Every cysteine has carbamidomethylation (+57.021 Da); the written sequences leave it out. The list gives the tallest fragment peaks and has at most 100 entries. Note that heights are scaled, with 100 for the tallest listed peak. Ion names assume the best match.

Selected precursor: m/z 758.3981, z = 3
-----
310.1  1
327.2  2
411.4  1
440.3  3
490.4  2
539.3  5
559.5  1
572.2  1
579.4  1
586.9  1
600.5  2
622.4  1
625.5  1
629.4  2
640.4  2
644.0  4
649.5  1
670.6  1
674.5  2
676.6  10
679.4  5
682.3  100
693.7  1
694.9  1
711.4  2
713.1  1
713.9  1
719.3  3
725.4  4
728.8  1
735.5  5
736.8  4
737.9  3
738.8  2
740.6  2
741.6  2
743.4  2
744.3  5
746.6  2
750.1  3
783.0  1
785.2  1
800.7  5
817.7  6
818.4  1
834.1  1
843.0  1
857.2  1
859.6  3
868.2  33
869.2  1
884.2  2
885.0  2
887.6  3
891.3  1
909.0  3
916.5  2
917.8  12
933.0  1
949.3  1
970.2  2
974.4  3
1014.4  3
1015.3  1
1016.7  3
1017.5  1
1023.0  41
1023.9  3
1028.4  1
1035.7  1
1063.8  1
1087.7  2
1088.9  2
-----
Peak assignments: 674.5: y6; 887.6: y8 +NV; 1016.7: y9 +E; 679.4: y12++ +ANR; 817.7: y14++ +LY; 868.2: y15++ +T; 917.8: y16++ +V; 974.4: y17++ +L; 1023.0: y18++ +P; 682.3: y18+++; 440.3: b4; 539.3: b5 +V; 629.4: b11++; 800.7: b14++ +ENV; 735.5: b7-H2O; 1017.5: y9 isotope
Possible sequences:
1. (carb)-GEPLVTLYANRENVDEVIAK - 85%
Modified residues: carbamylation on the N-terminus
Elemental formula: C99H161N27O34
Calculated mass: 2272.1699 Da
Error: +1.1 ppm
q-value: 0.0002
Measured neutral mass: 2272.172 Da
Order not fixed by the main ion series: G1-E2, L7-Y8, A9-R11, N13-V14, D15-K20

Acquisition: Sample from Bacillus subtilis subsp. subtilis str. 168. It compares small protein enrichment on small-pore solid phase material, alternative proteases to trypsin (Lys-C, Arg-C, chymotrypsin) and a proteogenomic search database, and applies the protocol to cells grown under 14 conditions. Conditions of this sample: strain: 168 trp+; material: cells; extract: Lys-C digest; method: LTQ Orbitrap Elite, CID. Digestion enzyme: trypsin. The technique used to fragment the peptides was CID. Fragments were measured at unit resolution, so match them within 0.5 m/z.